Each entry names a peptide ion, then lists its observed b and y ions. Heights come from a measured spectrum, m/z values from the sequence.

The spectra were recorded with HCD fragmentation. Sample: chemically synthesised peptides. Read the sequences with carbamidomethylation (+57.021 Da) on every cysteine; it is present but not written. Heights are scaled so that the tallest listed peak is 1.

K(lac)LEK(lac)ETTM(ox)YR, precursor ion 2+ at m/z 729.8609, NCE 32
    175.119 -- 0.458 (y1)
    314.207 -- 0.847 (b2)
    338.182 -- 0.341 (y2)
    437.232 -- 0.006 (b6++)
    443.250 -- 0.945 (b3)
    485.218 -- 0.165 (y3)
    508.740 -- 0.040 (y7++)
    573.261 -- 0.010 (y8++)
    586.265 -- 0.150 (y4)
    629.803 -- 0.041 (y9++)
    643.366 -- 0.164 (b4)
    687.313 -- 0.467 (y5)
    772.409 -- 0.071 (b5)
    816.356 -- 0.426 (y6)
    873.456 -- 0.031 (b6)
    1016.472 -- 0.490 (y7)
    1145.514 -- 1.000 (y8)
    1258.598 -- 0.130 (y9)

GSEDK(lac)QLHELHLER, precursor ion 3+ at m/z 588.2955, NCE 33
    145.061 -- 0.316 (b2)
    175.119 -- 0.374 (y1)
    274.103 -- 0.025 (b3)
    277.656 -- 0.156 (y4++)
    304.162 -- 0.159 (y2)
    334.198 -- 0.064 (y5++)
    389.130 -- 0.038 (b4)
    398.719 -- 0.037 (y6++)
    417.246 -- 0.379 (y3)
    467.249 -- 0.642 (y7++)
    523.791 -- 0.258 (y8++)
    554.305 -- 0.501 (y4)
    587.820 -- 0.163 (y9++)
    667.389 -- 0.428 (y5)
    687.878 -- 0.541 (y10++)
    745.392 -- 1.000 (y11++)
    796.431 -- 0.616 (y6)
    809.913 -- 0.382 (y12++)
    853.429 -- 0.022 (y13++)
    933.490 -- 0.622 (y7)
    1046.574 -- 0.263 (y8)
    1096.491 -- 0.017 (b9)
    1174.633 -- 0.097 (y9)

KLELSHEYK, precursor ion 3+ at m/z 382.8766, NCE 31
    121.597 -- 0.008 (b2++)
    147.113 -- 1.000 (y1)
    242.186 -- 0.082 (b2)
    286.176 -- 0.034 (b5++)
    288.642 -- 0.120 (y4++)
    310.176 -- 0.919 (y2)
    354.706 -- 0.171 (b6++)
    371.229 -- 0.098 (b3)
    388.701 -- 0.064 (y6++)
    419.227 -- 0.108 (b7++)
    439.219 -- 0.301 (y3)
    453.222 -- 0.045 (y7++)
    484.313 -- 0.070 (b4)
    500.759 -- 0.087 (b8++)
    509.764 -- 0.317 (y8++)
    571.345 -- 0.054 (b5)
    576.278 -- 0.135 (y4)
    663.310 -- 0.385 (y5)
    776.394 -- 0.106 (y6)
    905.436 -- 0.075 (y7)

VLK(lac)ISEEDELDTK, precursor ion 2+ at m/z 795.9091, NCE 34
    147.113 -- 0.260 (y1)
    213.160 -- 0.145 (b2)
    248.160 -- 0.233 (y2)
    363.187 -- 0.177 (y3)
    413.276 -- 0.910 (b3)
    476.271 -- 0.155 (y4)
    526.360 -- 0.053 (b4)
    605.314 -- 0.110 (y5)
    614.819 -- 0.092 (b10++)
    720.341 -- 0.097 (y6)
    849.384 -- 0.141 (y7)
    978.426 -- 0.134 (y8)
    1065.458 -- 1.000 (y9)
    1178.542 -- 0.673 (y10)
    1228.631 -- 0.290 (b10)
    1378.658 -- 0.198 (y11)

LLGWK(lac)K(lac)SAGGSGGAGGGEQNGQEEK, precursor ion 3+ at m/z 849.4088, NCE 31
    147.113 -- 0.405 (y1)
    203.103 -- 0.009 (y3++)
    227.175 -- 0.232 (b2)
    276.155 -- 0.375 (y2)
    284.197 -- 0.153 (b3)
    405.198 -- 0.218 (y3)
    479.274 -- 0.008 (b7++)
    481.215 -- 0.031 (y8++)
    509.725 -- 0.012 (y9++)
    514.792 -- 0.038 (b8++)
    533.257 -- 0.158 (y4)
    538.236 -- 0.059 (y10++)
    543.303 -- 0.051 (b9++)
    566.747 -- 0.094 (y11++)
    571.814 -- 0.078 (b10++)
    590.278 -- 0.413 (y5)
    602.265 -- 0.135 (y12++)
    615.330 -- 0.069 (b11++)
    630.776 -- 0.162 (y13++)
    643.841 -- 0.068 (b12++)
    659.287 -- 0.242 (y14++)
    670.392 -- 0.270 (b5)
    672.351 -- 0.062 (b13++)
    702.803 -- 0.039 (y15++)
    704.321 -- 0.574 (y6)
    707.870 -- 0.043 (b14++)
    736.381 -- 0.028 (b15++)
    764.891 -- 0.071 (b16++)
    795.343 -- 0.007 (y18++)
    832.380 -- 0.406 (y7)
    838.859 -- 0.010 (y19++)
    870.508 -- 0.402 (b6)
    938.917 -- 0.026 (y20++)
    957.540 -- 0.052 (b7)
    961.422 -- 0.070 (y8)
    1018.444 -- 0.367 (y9)
    1028.578 -- 0.106 (b8)
    1071.514 -- 0.008 (b22++)
    1075.465 -- 0.291 (y10)
    1085.599 -- 0.038 (b9)
    1132.015 -- 0.019 (y22++)
    1132.487 -- 1.000 (y11)
    1136.035 -- 0.018 (b23++)
    1142.620 -- 0.041 (b10)
    1203.524 -- 0.176 (y12)
    1229.652 -- 0.041 (b11)
    1260.545 -- 0.169 (y13)
    1317.567 -- 0.110 (y14)
    1343.695 -- 0.051 (b13)
    1404.599 -- 0.064 (y15)
    1414.733 -- 0.019 (b14)
    1471.754 -- 0.036 (b15)
    1518.641 -- 0.008 (y17)

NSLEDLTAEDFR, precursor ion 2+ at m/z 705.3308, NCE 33
    175.119 -- 0.244 (y1)
    202.082 -- 0.396 (b2)
    315.166 -- 0.350 (b3)
    322.187 -- 0.949 (y2)
    437.214 -- 0.161 (y3)
    444.209 -- 0.064 (b4)
    566.257 -- 0.123 (y4)
    637.294 -- 0.323 (y5)
    738.342 -- 0.795 (y6)
    851.426 -- 0.466 (y7)
    966.453 -- 0.783 (y8)
    1095.495 -- 1.000 (y9)
    1208.579 -- 0.324 (y10)

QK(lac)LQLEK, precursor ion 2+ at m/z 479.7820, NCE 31
    147.113 -- 0.965 (y1)
    259.153 -- 0.029 (y4++)
    276.155 -- 0.485 (y2)
    285.666 -- 0.022 (b4++)
    315.695 -- 0.007 (y5++)
    329.182 -- 0.200 (b2)
    342.208 -- 0.034 (b5++)
    389.239 -- 0.652 (y3)
    415.753 -- 0.041 (y6++)
    442.266 -- 0.196 (b3)
    517.298 -- 0.468 (y4)
    570.325 -- 0.076 (b4)
    630.382 -- 1.000 (y5)
    683.409 -- 0.027 (b5)
    812.451 -- 0.049 (b6)
    830.498 -- 0.140 (y6)